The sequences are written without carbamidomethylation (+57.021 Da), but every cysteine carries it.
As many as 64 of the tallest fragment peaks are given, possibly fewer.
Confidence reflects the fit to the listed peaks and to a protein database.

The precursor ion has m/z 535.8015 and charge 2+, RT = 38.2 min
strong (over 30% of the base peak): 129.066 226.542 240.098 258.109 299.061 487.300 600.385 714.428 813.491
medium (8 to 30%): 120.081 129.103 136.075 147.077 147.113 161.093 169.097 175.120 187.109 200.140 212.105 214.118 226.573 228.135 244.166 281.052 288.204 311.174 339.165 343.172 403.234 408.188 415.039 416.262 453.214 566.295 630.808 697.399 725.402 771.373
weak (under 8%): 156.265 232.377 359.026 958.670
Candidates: {"EQVNLAQIR": "99%"}
PTMs: none
Molecular formula: C45H79N15O15
Precursor mass error: +0.4 ppm
Share of listed intensity explained: 52%
Backbone bonds with an ion: 7 of 8
Neutral mass: 1069.588 Da
Order not fixed by the main ion series: E1-Q2
Fragment annotation:
m/z 714.43: y6
m/z 240.10: b2-H2O
m/z 813.49: y7
m/z 487.30: y4
m/z 258.11: b2
m/z 600.39: y5
m/z 416.26: y3
m/z 175.12: y1
m/z 288.20: y2
m/z 214.12: internal VN
m/z 697.40: y6-NH3
m/z 228.14: internal QV
m/z 453.21: b4-H2O
m/z 339.17: b3-H2O
m/z 566.30: b5-H2O
m/z 200.14: internal QV-CO

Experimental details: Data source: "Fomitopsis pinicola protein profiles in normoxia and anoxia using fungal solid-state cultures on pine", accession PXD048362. Organism(s): Fomitopsis pinicola. The proteins were cleaved with trypsin. What were the spectra measured on? Orbitrap Exploris 480.